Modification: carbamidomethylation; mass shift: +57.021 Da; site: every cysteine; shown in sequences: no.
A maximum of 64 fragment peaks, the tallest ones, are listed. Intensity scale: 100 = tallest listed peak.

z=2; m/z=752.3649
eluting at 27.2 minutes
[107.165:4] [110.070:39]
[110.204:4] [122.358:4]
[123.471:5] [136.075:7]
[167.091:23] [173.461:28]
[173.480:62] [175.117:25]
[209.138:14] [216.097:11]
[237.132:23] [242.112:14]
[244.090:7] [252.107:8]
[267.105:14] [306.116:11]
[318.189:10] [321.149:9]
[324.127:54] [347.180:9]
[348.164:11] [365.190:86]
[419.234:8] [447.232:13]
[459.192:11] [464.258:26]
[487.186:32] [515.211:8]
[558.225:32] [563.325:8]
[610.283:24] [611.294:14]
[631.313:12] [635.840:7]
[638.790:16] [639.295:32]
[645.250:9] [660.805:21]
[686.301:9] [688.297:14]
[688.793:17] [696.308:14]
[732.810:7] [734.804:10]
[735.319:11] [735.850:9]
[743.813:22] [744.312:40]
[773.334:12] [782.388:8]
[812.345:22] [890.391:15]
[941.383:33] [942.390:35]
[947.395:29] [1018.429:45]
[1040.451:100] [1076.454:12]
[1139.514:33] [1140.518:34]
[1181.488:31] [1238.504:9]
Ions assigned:
ion	m/z
H immonium	110.070
Y immonium	136.075
y1	175.117
y2-NH3	321.149
b3-H2O	347.180
b3-NH3	348.164
b3	365.190
b4-NH3	447.232
b4	464.258
b5	563.325
y5	610.283
y11 2+	638.790
y7	812.345
y8	941.383
y8 isotope	942.390
y9	1040.451
y10	1139.514
y10 isotope	1140.518
Proposed sequence: INHVVESDSGQYR
Posterior probability: 0.99
Modifications: none
Formula: C63H98N20O23
Theoretical neutral mass: 1502.7114 Da
Precursor mass error: +2.6 ppm
Intensity explained: 40%
Cleavages seen: 7 of 12
Measured neutral mass: 1502.715 Da
Order taken from the database: I1-N2, S7-D8, S9-Y12

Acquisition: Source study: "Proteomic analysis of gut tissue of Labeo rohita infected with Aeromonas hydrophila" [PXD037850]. The material is from Labeo rohita. The sample: material: intestine tissue; treatment: vehicle (PBS injection); time: 48 hours post infection. The digest was prepared with trypsin. For these measurements the instrument was Orbitrap Fusion and fragmentation was done by HCD.